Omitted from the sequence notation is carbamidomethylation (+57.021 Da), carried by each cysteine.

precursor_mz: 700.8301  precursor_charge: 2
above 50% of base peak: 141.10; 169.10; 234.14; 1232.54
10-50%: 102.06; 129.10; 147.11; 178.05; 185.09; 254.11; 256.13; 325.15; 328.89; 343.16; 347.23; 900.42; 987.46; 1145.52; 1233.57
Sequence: APSSASSSSYELSK, high
Modifications: none
Molecular formula: C58H93N15O25
Theoretical neutral mass: 1399.6467 Da
Matched intensity: 80%
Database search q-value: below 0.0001
Fragment annotation:
147.11  y1
234.14  y2
347.23  y3
900.42  y8
987.46  y9
1145.52  y11
169.10  b2
256.13  b3
343.16  b4
129.10  y1-H2O
325.15  b4-H2O
141.10  a2
185.09  PS internal
102.06  imm E

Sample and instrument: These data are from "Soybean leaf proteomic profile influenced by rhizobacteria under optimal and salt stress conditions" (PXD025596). The sample was prepared from Glycine max. Experimental condition: material: leaf; setting: growth chamber, vermiculite; time: 28 days after planting. Digest: trypsin. Instrument = Q Exactive HF.